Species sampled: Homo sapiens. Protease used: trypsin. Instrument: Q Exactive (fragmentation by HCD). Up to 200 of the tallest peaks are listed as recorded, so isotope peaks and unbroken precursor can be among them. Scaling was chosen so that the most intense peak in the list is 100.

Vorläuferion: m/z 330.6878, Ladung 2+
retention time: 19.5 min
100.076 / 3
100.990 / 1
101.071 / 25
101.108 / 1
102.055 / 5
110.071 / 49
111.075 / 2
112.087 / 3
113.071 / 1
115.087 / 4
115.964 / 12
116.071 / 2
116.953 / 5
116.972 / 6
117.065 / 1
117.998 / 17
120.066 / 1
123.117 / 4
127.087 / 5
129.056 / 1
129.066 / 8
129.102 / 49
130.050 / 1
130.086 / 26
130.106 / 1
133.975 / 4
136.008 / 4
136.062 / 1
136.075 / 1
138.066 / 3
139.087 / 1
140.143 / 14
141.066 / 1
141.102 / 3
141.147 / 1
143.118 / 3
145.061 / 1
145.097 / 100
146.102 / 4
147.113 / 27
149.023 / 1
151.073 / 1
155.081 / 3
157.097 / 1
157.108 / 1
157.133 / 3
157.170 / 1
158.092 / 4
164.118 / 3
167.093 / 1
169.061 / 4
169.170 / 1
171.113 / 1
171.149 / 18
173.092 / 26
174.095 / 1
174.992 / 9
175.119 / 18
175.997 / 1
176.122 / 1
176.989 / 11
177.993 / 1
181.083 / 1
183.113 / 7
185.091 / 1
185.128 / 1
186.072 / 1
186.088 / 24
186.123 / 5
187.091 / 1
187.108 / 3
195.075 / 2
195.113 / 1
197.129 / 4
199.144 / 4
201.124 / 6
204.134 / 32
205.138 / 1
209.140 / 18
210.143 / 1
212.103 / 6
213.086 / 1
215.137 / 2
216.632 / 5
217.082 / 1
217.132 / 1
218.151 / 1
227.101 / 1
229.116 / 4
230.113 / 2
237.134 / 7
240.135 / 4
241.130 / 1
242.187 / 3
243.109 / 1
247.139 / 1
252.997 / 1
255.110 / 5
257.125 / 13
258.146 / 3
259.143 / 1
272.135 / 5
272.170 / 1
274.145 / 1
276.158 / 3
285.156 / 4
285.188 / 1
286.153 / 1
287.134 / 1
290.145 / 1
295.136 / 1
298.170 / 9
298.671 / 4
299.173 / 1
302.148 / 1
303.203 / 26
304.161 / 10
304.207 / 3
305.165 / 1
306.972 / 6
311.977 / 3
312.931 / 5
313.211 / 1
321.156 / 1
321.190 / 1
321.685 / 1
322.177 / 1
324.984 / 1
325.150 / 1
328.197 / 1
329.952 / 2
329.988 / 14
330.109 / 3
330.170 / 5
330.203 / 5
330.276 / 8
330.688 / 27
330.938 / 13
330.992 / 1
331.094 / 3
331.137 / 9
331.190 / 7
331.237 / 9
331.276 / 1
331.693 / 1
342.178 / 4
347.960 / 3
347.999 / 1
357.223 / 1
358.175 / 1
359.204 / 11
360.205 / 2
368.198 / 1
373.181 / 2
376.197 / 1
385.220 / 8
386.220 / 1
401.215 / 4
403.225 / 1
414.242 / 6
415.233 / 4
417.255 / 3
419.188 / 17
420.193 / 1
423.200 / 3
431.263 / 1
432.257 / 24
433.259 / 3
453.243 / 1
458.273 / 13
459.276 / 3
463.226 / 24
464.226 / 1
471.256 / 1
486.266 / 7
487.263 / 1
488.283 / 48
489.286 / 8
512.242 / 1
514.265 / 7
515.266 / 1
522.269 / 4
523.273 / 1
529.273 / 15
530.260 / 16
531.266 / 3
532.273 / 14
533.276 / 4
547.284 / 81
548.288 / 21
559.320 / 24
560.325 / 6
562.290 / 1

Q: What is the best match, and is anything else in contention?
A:
* TAGQVGK	secure

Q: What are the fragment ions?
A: 147.113 [y1]; 204.134 [y2]; 303.203 [y3]; 431.263 [y4]; 488.283 [y5]; 559.320 [y6]; 173.092 [b2]; 230.113 [b3]; 358.175 [b4]; 514.265 [b6]; 129.102 [y1-H2O]; 130.086 [y1-NH3]; 186.123 [y2-H2O]; 187.108 [y2-NH3]; 471.256 [y5-NH3]; 155.081 [b2-H2O]; 212.103 [b3-H2O]; 145.097 [a2]; 486.266 [a6]; 321.685 [p-H2O^2]; 322.177 [p-NH3^2]; 330.688 [p^2]; 257.125 [internal AGQ]; 285.156 [internal GQV]; 342.178 [internal GQVG]; 101.071 [imm Q]; 101.108 [imm K]; 130.106 [y1-H2O iso1]; 146.102 [a2 iso1]; 174.095 [b2 iso1]; 205.138 [y2 iso1]; 304.207 [y3 iso1]; 489.286 [y5 iso1]; 515.266 [b6 iso1]; 560.325 [y6 iso1]

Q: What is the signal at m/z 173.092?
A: The peak at m/z 173.092 belongs to b2, i.e. the first 2 residues (TA), charge 1+.

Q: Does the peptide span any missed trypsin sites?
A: The peptide contains none.

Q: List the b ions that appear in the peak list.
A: b2, b3, b4 and b6.

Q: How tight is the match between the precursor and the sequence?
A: The theoretical m/z is 330.6874, which gives an error of +1.2 ppm.